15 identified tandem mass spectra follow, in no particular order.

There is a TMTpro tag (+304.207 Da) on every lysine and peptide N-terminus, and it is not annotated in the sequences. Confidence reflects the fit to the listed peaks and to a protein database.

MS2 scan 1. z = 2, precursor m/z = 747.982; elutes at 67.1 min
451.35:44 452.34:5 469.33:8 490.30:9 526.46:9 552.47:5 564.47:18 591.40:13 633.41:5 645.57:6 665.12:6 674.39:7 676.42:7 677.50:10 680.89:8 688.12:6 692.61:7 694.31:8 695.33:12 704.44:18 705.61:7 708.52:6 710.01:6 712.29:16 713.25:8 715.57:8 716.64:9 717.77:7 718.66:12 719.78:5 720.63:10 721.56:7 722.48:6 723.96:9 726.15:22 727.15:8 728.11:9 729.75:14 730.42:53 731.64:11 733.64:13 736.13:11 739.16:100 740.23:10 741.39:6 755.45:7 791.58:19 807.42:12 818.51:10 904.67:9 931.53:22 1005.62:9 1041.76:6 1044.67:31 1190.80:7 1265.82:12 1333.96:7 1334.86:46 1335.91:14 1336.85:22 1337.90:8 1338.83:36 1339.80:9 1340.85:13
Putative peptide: GQTINLLK
Chance of being right: 0.99
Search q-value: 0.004 | Source protein: Phosphatidylinositol 4-kinase alpha (Pi4KIIIalpha, Q9U1K8)
Fragment ions: 451.35 (y1); 452.34 (y1 13C); 490.30 (b2); 564.47 (y2); 591.40 (b3); 676.42 (a4); 677.50 (y3); 704.44 (b4); 705.61 (b4 13C); 739.16 (precursor-18^2+); 791.58 (y4); 818.51 (b5); 904.67 (y5); 931.53 (b6); 1005.62 (y6); 1044.67 (b7)

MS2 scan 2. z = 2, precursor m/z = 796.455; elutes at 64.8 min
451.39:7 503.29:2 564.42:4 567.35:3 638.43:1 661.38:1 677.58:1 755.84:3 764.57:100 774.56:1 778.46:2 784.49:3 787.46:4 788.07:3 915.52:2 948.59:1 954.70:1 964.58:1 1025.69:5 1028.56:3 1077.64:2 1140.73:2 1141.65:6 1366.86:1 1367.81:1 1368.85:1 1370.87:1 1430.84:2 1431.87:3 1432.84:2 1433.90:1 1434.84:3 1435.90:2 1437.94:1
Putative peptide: M[Oxidation]DAYNIIK
Chance of being right: 0.99
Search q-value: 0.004 | Source protein: IP17216p (RpL23a, A1A6X4)
Fragment ions: 451.39 (y1); 564.42 (y2); 567.35 (b2); 638.43 (b3); 677.58 (y3); 784.49 (b4-17); 787.46 (precursor-18^2+); 915.52 (b5); 1025.69 (y6); 1028.56 (b6); 1141.65 (b7)

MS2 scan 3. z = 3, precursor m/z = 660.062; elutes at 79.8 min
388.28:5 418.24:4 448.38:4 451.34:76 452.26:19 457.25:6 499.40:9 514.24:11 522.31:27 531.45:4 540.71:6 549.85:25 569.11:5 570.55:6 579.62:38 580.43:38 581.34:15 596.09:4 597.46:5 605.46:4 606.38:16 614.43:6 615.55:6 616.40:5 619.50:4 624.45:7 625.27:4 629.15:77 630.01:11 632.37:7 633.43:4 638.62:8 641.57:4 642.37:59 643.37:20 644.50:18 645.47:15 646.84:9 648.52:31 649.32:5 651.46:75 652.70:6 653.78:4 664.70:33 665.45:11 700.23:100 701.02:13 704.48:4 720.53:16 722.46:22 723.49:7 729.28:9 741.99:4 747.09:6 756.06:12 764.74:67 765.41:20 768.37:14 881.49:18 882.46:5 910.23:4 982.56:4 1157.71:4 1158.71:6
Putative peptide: IILPTAEDVAAEK
Chance of being right: 0.99
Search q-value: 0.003
Fragment ions: 418.24 (b1); 448.38 (b6-18^2+); 451.34 (y1); 452.26 (y1 13C); 522.31 (b7^2+); 531.45 (b2); 579.62 (b8^2+); 580.43 (y2); 581.34 (y2 13C); 619.50 (y9^2+); 629.15 (b9^2+); 651.46 (y3); 664.70 (b10^2+); 700.23 (b11^2+); 704.48 (y4-18); 722.46 (y4); 764.74 (b12^2+); 1157.71 (b8)

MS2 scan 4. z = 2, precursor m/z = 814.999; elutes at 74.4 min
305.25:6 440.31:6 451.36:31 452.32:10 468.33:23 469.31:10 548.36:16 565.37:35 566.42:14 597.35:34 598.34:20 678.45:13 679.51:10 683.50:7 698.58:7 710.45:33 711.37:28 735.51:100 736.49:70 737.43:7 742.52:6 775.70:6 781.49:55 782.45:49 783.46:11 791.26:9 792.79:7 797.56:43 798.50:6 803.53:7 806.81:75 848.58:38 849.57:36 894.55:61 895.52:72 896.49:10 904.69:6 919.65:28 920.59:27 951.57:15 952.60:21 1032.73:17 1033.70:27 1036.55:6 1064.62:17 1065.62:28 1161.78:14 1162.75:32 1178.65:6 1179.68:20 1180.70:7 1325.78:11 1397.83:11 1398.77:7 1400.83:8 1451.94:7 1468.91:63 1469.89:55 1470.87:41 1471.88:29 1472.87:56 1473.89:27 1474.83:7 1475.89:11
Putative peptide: YELAIGLNK
Chance of being right: 0.99
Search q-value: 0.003 | Source protein: Large ribosomal subunit protein eL36 (RpL36, P49630)
Fragment ions: 440.31 (a1); 451.36 (y1); 452.32 (y1 13C); 468.33 (b1); 469.31 (b1 13C); 548.36 (y2-17); 565.37 (y2); 566.42 (y2 13C); 597.35 (b2); 678.45 (y3); 710.45 (b3); 735.51 (y4); 781.49 (b4); 848.58 (y5); 894.55 (b5); 919.65 (y6); 951.57 (b6); 1032.73 (y7); 1064.62 (b7); 1161.78 (y8); 1178.65 (b8)

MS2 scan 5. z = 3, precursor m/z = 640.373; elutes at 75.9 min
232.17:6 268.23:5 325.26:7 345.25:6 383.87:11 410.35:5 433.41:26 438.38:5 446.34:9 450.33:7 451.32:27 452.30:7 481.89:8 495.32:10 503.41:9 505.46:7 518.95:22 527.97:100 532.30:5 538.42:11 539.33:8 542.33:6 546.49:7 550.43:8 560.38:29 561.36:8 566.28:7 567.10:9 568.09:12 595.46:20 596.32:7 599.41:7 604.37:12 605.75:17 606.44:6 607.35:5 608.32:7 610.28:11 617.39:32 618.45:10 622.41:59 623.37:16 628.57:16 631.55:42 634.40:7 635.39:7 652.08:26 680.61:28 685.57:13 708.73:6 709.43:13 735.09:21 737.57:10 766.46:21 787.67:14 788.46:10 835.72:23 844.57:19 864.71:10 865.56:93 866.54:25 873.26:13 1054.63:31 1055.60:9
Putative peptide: QIYGVPIGGIGGGTIGR
Chance of being right: 0.99
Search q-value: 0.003
Fragment ions: 232.17 (y2); 345.25 (y3); 433.41 (b1); 446.34 (y4); 503.41 (y5); 518.95 (y12-18^2+); 527.97 (y12^2+); 542.33 (y6-18); 546.49 (b2); 560.38 (y6); 561.36 (y6 13C); 567.10 (b8^2+); 595.46 (b9^2+); 599.41 (y7-18); 617.39 (y7); 618.45 (y7 13C); 652.08 (b10^2+); 680.61 (b11^2+); 709.43 (b3); 735.09 (y16-18^2+); 737.57 (b13^2+); 766.46 (b4); 835.72 (b15-18^2+); 844.57 (y10 or b15^2+); 865.56 (b5); 866.54 (b5 13C); 873.26 (b16^2+); 1054.63 (y12); 1055.60 (y12 13C)

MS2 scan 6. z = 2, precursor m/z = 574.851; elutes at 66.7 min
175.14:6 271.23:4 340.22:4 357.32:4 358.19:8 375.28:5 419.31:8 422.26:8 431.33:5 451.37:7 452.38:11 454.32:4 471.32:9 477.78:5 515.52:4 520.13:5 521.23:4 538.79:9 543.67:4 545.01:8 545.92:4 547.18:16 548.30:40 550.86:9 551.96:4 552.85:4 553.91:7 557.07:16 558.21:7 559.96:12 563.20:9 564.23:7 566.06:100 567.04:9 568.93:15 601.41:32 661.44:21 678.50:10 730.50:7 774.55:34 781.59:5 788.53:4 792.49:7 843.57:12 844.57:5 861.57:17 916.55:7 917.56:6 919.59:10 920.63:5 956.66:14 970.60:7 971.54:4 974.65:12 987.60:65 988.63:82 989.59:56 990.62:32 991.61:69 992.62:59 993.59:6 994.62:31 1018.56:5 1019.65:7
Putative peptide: NELLSLR
Chance of being right: 0.95
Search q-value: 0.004
Fragment ions: 175.14 (y1); 271.23 (y2-17); 357.32 (y3-18); 358.19 (y3-17); 375.28 (y3); 419.31 (b1); 471.32 (y4-17); 548.30 (b2); 566.06 (precursor-18^2+); 601.41 (y5); 661.44 (b3); 730.50 (y6); 774.55 (b4); 843.57 (b5-18); 861.57 (b5); 956.66 (b6-18); 974.65 (b6)

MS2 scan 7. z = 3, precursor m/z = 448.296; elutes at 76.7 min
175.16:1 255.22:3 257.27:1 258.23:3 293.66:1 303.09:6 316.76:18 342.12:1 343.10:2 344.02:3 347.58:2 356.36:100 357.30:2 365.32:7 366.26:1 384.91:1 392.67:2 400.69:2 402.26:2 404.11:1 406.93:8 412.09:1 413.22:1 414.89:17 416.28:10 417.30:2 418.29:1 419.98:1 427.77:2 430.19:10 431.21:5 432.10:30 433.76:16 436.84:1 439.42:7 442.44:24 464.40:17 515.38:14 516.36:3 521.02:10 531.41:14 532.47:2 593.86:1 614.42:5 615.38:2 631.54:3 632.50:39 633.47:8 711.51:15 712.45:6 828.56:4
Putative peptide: LITPVVLQR
Chance of being right: 0.99
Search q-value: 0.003
Fragment ions: 258.23 (y4^2+); 303.09 (y2); 316.76 (b3^2+); 356.36 (y6^2+); 365.32 (b4^2+); 406.93 (y7^2+); 414.89 (b5^2+); 416.28 (y3); 417.30 (y3 13C); 442.44 (precursor-18^3+); 464.40 (b6^2+); 515.38 (y4); 516.36 (y4 13C); 521.02 (b7^2+); 531.41 (b2); 532.47 (b2 13C); 632.50 (b3); 633.47 (b3 13C); 711.51 (y6); 712.45 (y6 13C); 828.56 (b5)

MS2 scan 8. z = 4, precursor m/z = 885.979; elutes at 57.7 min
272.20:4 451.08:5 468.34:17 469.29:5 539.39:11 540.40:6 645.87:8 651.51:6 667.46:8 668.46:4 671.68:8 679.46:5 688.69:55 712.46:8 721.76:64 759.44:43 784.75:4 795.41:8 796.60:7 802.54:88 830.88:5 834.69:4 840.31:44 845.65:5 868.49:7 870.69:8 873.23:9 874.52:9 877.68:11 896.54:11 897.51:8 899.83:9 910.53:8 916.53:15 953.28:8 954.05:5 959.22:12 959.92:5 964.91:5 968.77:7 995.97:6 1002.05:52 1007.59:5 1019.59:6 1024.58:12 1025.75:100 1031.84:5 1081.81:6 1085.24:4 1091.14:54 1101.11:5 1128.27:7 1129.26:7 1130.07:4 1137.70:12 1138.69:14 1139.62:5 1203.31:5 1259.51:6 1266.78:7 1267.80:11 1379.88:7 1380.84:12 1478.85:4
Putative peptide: KYPQSEPETEHQVIEIQTQQAPVPR
Chance of being right: 0.99
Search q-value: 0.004
Fragment ions: 272.20 (y2); 468.34 (y4); 469.29 (y4 13C); 539.39 (y5); 667.46 (y6); 668.46 (y6 13C); 688.69 (b12^3+); 721.76 (b13^3+); 759.44 (b14^3+); 795.41 (y7); 802.54 (b15^3+); 896.54 (y8); 899.83 (b10^2+); 916.53 (b18^3+); 959.22 (b19^3+ or b11-18^2+); 1007.59 (y9-17); 1024.58 (y9); 1081.81 (b13^2+); 1129.26 (b14-18^2+); 1137.70 (y10); 1266.78 (y11); 1379.88 (y12); 1478.85 (y13)

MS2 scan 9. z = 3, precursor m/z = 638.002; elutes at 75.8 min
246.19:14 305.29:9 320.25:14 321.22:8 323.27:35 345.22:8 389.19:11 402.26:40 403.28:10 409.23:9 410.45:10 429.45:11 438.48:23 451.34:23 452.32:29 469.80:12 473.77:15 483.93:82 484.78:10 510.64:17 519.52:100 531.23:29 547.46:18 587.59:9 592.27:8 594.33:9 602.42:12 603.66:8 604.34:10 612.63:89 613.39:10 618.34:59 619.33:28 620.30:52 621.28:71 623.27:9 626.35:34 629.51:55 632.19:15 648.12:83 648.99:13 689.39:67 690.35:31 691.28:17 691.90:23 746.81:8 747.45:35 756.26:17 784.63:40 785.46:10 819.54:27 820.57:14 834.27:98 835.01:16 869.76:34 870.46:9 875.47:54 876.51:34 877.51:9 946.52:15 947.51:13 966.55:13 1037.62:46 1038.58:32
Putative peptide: LETGNFAWASEGVAR
Chance of being right: 0.99
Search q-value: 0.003 | Source protein: Small ribosomal subunit protein eS8 (RpS8, Q8MLY8)
Fragment ions: 246.19 (y2); 345.22 (y3); 402.26 (y4); 403.28 (y4 13C); 438.48 (y8^2+); 473.77 (y9^2+); 519.52 (b7^2+); 531.23 (y5); 547.46 (y10^2+ or b2); 604.34 (y11^2+); 612.63 (b8^2+); 618.34 (y6); 619.33 (y6 13C); 632.19 (precursor-18^3+); 648.12 (b9^2+); 689.39 (y7); 690.35 (y7 13C); 746.81 (b11-18^2+); 784.63 (b12^2+); 819.54 (b5); 820.57 (b5 13C); 834.27 (b13^2+); 869.76 (b14^2+); 875.47 (y8); 876.51 (y8 13C); 946.52 (y9); 966.55 (b6); 1037.62 (b7); 1038.58 (b7 13C)

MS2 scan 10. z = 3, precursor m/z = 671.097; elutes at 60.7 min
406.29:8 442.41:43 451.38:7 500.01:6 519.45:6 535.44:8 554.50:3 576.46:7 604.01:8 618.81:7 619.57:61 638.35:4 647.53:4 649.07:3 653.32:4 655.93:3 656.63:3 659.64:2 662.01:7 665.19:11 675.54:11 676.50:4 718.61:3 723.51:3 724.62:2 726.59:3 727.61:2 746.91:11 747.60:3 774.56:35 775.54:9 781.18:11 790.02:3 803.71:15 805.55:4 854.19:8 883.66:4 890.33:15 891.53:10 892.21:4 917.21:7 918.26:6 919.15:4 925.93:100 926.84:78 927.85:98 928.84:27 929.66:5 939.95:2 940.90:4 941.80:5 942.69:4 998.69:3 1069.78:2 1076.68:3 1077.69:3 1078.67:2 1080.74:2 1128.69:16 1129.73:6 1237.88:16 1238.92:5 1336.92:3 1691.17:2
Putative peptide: TLGVVPAADKK
Chance of being right: 0.99
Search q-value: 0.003
Fragment ions: 406.29 (b1); 442.41 (y2^2+); 451.38 (y1); 500.01 (y3^2+); 519.45 (b2); 535.44 (y4^2+); 576.46 (b3); 619.57 (y6^2+); 647.53 (a4); 665.19 (precursor-18^3+); 675.54 (b4); 676.50 (b4 13C); 718.61 (y8^2+); 746.91 (y9^2+); 774.56 (b5); 775.54 (b5 13C); 781.18 (b10^2+); 803.71 (y10^2+); 883.66 (y2); 942.69 (b7); 998.69 (y3); 1069.78 (y4); 1128.69 (b9); 1129.73 (b9 13C); 1237.88 (y6); 1238.92 (y6 13C); 1336.92 (y7)

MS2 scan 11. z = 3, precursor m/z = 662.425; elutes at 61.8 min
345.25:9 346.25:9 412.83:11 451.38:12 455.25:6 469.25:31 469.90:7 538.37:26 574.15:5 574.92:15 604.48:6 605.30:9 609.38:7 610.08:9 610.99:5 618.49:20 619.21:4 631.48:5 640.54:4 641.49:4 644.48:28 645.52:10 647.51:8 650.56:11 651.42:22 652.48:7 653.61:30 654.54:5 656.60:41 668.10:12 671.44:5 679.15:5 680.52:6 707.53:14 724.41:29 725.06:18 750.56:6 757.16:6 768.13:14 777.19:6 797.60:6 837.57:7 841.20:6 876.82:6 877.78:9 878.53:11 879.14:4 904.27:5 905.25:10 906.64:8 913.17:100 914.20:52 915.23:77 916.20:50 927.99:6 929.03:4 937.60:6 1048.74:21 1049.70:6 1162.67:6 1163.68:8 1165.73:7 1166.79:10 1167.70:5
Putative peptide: SKLPNSVLSK
Chance of being right: 0.99
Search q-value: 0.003
Fragment ions: 412.83 (b2^2+); 451.38 (y1); 469.25 (b3^2+); 538.37 (y2); 574.92 (b5^2+); 618.49 (b6^2+); 651.42 (y3); 652.48 (y3 13C); 656.60 (precursor-18^3+); 668.10 (b7^2+); 724.41 (b8^2+); 750.56 (y4); 768.13 (b9^2+); 797.60 (y9^2+); 837.57 (y5); 937.60 (b3); 1048.74 (y7); 1049.70 (y7 13C)

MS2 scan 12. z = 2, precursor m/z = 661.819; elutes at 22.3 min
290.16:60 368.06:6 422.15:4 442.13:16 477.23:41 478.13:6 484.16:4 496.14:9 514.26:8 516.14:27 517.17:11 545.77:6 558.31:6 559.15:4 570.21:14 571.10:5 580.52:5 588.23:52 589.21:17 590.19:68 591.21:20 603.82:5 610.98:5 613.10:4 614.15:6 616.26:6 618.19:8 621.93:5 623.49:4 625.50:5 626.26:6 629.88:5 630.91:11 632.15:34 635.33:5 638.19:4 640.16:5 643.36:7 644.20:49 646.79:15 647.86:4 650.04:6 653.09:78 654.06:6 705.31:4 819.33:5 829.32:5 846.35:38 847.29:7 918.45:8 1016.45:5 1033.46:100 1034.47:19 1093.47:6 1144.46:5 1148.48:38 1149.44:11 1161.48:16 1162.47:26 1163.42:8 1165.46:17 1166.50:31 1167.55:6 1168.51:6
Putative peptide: GDNNNVDDR
Chance of being right: 0.99
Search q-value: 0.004 | Source protein: Signal peptidase complex catalytic subunit SEC11 (twr, Q3YMT4)
Fragment ions: 290.16 (y2); 477.23 (b2); 478.13 (b2 13C); 618.19 (y5); 653.09 (precursor-18^2+); 705.31 (b4); 819.33 (b5); 829.32 (y7-17); 846.35 (y7); 847.29 (y7 13C); 918.45 (b6); 1016.45 (b7-17); 1033.46 (b7); 1034.47 (b7 13C); 1148.48 (b8); 1149.44 (b8 13C)

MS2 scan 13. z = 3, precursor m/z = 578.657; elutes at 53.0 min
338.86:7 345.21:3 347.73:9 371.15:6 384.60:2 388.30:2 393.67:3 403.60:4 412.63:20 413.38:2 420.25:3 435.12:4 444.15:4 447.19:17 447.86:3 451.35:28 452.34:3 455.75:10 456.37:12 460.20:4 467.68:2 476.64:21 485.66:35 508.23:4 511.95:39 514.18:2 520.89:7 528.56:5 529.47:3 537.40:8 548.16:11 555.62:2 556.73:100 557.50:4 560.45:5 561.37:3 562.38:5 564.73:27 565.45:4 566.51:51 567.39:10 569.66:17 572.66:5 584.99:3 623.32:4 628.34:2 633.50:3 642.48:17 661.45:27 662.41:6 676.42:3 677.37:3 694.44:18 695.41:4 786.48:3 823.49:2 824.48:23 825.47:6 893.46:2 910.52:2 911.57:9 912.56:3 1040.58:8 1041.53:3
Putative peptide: SVAVYSEQDK
Chance of being right: 0.99
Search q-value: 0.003 | Source protein: Pyruvate carboxylase (Pcb, Q0E9E2)
Fragment ions: 347.73 (y3^2+); 412.63 (b5^2+ or y4^2+); 451.35 (y1); 452.34 (y1 13C); 455.75 (y5^2+); 511.95 (b7-18^2+); 537.40 (y6^2+); 562.38 (b3); 566.51 (y2); 567.39 (y2 13C); 642.48 (b9^2+); 661.45 (b4); 662.41 (b4 13C); 676.42 (y3-18); 694.44 (y3); 695.41 (y3 13C); 823.49 (y4); 824.48 (b5); 825.47 (b5 13C); 910.52 (y5); 911.57 (b6); 912.56 (b6 13C); 1040.58 (b7); 1041.53 (b7 13C)

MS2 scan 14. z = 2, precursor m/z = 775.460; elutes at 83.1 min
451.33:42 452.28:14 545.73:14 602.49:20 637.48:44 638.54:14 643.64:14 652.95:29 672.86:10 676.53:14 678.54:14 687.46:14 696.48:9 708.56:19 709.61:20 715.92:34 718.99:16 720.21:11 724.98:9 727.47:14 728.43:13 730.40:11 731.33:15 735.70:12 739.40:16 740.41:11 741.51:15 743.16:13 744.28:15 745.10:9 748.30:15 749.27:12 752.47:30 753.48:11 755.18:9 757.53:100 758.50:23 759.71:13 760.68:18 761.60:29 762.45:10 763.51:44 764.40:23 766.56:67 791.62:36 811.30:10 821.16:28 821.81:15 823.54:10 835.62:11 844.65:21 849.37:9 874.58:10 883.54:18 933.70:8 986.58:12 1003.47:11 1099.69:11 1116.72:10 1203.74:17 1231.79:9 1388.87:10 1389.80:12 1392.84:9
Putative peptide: ELEFYLK
Chance of being right: 0.90
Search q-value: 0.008 | Source protein: Small ribosomal subunit protein eS8 (RpS8, Q8MLY8)
Fragment ions: 451.33 (y1); 452.28 (y1 13C); 676.53 (b3); 727.47 (y3); 766.56 (precursor-18^2+); 823.54 (b4); 874.58 (y4); 986.58 (b5 or y5-17); 1003.47 (y5); 1099.69 (b6); 1116.72 (y6)

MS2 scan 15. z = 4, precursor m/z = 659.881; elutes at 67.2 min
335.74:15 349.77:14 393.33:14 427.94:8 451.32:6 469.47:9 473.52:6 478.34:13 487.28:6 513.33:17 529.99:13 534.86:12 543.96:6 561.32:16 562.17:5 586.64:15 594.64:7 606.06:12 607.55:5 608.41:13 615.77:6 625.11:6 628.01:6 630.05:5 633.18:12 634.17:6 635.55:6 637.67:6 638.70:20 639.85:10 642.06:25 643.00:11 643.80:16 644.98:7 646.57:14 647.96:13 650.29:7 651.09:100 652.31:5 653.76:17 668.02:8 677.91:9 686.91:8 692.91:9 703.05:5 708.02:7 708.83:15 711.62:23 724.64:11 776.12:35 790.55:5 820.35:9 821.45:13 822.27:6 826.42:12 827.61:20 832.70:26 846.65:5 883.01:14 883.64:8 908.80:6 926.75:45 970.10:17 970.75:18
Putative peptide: QQHSSTLESYLIKPIQR
Chance of being right: 0.99
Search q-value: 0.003 | Source protein: Protein still life, isoform SIF type 1 (sif, P91621)
Fragment ions: 349.77 (b3^2+); 393.33 (b4^2+); 487.28 (b6^2+); 513.33 (y4); 529.99 (y6^2+); 561.32 (b2); 562.17 (b2 13C); 586.64 (y7^2+); 608.41 (b8^2+); 668.02 (y8^2+); 692.91 (y15^3+); 711.62 (y9^2+); 776.12 (y10^2+); 832.70 (y11^2+); 846.65 (b12^2+); 883.01 (y12^2+); 926.75 (y13^2+); 970.10 (y14^2+)

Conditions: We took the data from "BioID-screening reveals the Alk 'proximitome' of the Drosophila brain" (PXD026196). Sample origin: Drosophila melanogaster. Sample conditions: material: larval brain; extract: streptavidin pull-down of biotinylated proteins. The protease here was trypsin. Setup: Orbitrap Fusion Lumos, CID. Expect fragment mass errors of up to 0.5 m/z.